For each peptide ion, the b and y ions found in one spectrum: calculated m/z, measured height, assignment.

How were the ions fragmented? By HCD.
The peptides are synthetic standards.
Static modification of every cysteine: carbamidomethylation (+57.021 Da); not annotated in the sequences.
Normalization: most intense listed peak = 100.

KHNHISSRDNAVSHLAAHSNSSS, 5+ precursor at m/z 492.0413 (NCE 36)
106.050 100 y1
193.082 35 y2
259.135 14 b4²⁺
266.161 10 b2
280.114 3 y3
315.677 21 b5²⁺
380.204 3 b3
397.199 4 b10³⁺
420.878 8 b11³⁺
453.901 3 b12³⁺
461.220 3 y14³⁺
482.911 6 b13³⁺
505.736 3 y10²⁺
517.263 25 b4
528.598 26 b14³⁺
538.273 17 b9²⁺
566.292 11 b15³⁺
589.971 19 b16³⁺
595.295 8 b10²⁺
609.617 4 y18³⁺
613.650 17 b17³⁺
630.813 20 b11²⁺
680.347 20 b12²⁺
723.863 43 b13²⁺
726.362 5 b20³⁺
760.322 9 y8
792.393 10 b14²⁺
919.972 8 b17²⁺

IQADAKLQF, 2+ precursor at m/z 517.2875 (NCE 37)
166.086 36 y1
242.150 100 b2
294.145 16 y2
313.187 8 b3
314.177 2 b6²⁺
407.229 10 y3
535.324 24 y4
606.361 27 y5
627.346 46 b6
721.388 19 y6
740.430 3 b7
792.425 29 y7
920.484 3 y8

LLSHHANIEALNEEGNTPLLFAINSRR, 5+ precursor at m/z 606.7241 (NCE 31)
175.119 5 y1
227.175 6 b2
387.206 11 b7²⁺
396.240 10 y10³⁺
429.923 3 y11³⁺
432.246 7 y7²⁺
443.748 11 b8²⁺
488.788 15 y8²⁺
508.270 31 b9²⁺
543.788 78 b10²⁺
545.330 13 y9²⁺
588.325 3 b5
593.856 100 y10²⁺
600.330 17 b11²⁺
644.380 17 y11²⁺
645.379 5 y5
657.352 17 b12²⁺
659.362 4 b6
701.402 18 y12²⁺
729.912 86 y13²⁺
773.405 9 b7
794.434 26 y14²⁺
858.955 10 y15²⁺
886.489 7 b8
915.977 1 y16²⁺
1015.532 8 b9
1086.569 12 b10
1199.653 6 b11

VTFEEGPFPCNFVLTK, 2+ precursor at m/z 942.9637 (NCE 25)
147.113 13 y1
201.123 12 b2
248.160 31 y2
348.192 5 b3
361.245 42 y3
460.313 14 y4
477.234 25 b4
489.758 6 y8²⁺
606.277 26 b5
607.381 6 y5
611.818 8 y10²⁺
640.329 13 y11²⁺
663.298 19 b6
704.850 9 y12²⁺
721.424 6 y6
760.351 4 b7
769.371 7 y13²⁺
842.906 22 y14²⁺
881.455 5 y7
893.429 4 y15²⁺
907.420 19 b8
978.508 100 y8
1125.576 6 y9
1164.503 1 b10
1222.629 61 y10
1278.546 1 b11
1279.650 78 y11
1408.693 27 y12
1425.614 3 b12
1524.683 4 b13
1537.736 8 y13
1637.767 3 b14
1684.804 3 y14

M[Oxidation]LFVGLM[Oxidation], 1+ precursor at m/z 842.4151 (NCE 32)
166.053 60 y1
261.127 77 b2
279.137 17 y2
336.159 17 y3
408.195 100 b3
435.227 36 y4
507.264 7 b4
564.285 12 b5
582.296 9 y5

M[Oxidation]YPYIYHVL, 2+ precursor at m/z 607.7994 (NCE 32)
132.102 11 y1
231.170 15 y2
311.106 38 b2
368.229 70 y3
408.159 6 b3
452.750 40 y7²⁺
531.293 44 y4
571.222 5 b4
644.377 25 y5
684.306 7 b5
807.440 24 y6
847.370 12 b6
904.493 100 y7
1067.556 6 y8

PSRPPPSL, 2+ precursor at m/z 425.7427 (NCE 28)
132.102 32 y1
185.092 7 b2
219.627 21 b4²⁺
268.153 100 b5²⁺
316.187 13 y3
316.679 55 b6²⁺
341.193 45 b3
360.195 48 b7²⁺
413.239 15 y4
438.246 15 b4
510.292 29 y5
535.299 12 b5
666.393 15 y6
719.383 58 b7
753.425 65 y7

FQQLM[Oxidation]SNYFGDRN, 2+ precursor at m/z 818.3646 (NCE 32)
133.061 1 y1
276.134 100 b2
289.162 31 y2
404.193 56 b3
461.210 47 y4
517.277 11 b4
560.230 1 y9²⁺
608.279 42 y5
664.312 3 b5
751.344 1 b6
771.342 25 y6
885.385 19 y7
972.417 56 y8
1028.451 4 b8
1119.452 31 y9
1232.541 21 b10
1360.595 20 y11

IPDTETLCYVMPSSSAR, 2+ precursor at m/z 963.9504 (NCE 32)
175.119 19 y1
211.144 9 b2
326.171 10 b3
333.188 5 y3
420.220 3 y4
427.219 8 b4
507.252 6 y5
556.261 9 b5
604.305 100 y6
657.309 18 b6
735.345 69 y7
770.393 6 b7
834.414 41 y8
907.408 8 y16²⁺
997.477 41 y9
1093.487 4 b9
1157.508 76 y10
1270.592 36 y11
1323.596 3 b11
1371.640 35 y12
1500.682 13 y13
1601.730 10 y14
1716.757 15 y15

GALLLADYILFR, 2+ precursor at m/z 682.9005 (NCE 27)
175.119 7 y1
242.150 59 b3
322.187 14 y2
355.234 40 b4
435.271 10 y3
468.318 13 b5
505.787 2 y8²⁺
539.355 3 b6
548.355 7 y4
562.329 3 y9²⁺
711.419 15 y5
817.445 5 b8
826.446 32 y6
897.483 100 y7
930.529 2 b9
1010.567 76 y8
1123.651 23 y9

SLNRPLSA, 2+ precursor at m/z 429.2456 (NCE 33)
177.087 20 y2
201.123 22 b2
236.137 3 b4²⁺
284.664 4 b5²⁺
341.206 1 b6²⁺
387.224 6 y4
471.267 13 b4
543.325 9 y5
568.320 10 b5
657.368 100 y6
681.404 15 b6
768.436 3 b7
770.452 4 y7

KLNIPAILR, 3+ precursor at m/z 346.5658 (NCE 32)
175.119 42 y1
201.147 1 y3²⁺
242.186 5 b2
285.192 17 y5²⁺
288.203 37 y2
356.229 32 b3
401.287 64 y3
455.298 4 y8²⁺
469.313 45 b4
472.324 100 y4
569.377 63 y5
637.403 5 b6

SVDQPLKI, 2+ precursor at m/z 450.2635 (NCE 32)
132.102 26 y1
187.108 68 b2
260.197 77 y2
302.135 13 b3
373.281 10 y3
470.334 100 y4
527.246 6 b5
598.392 13 y5
640.330 3 b6
713.419 90 y6

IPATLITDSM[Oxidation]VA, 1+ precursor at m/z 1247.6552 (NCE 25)
383.229 17 b4
496.313 62 b5
609.397 66 b6
639.265 15 y6
710.445 17 b7
752.349 19 y7
825.472 52 b8
865.434 4 y8
912.504 22 b9
966.481 4 y9
1059.539 48 b10
1134.571 11 y11
1158.608 100 b11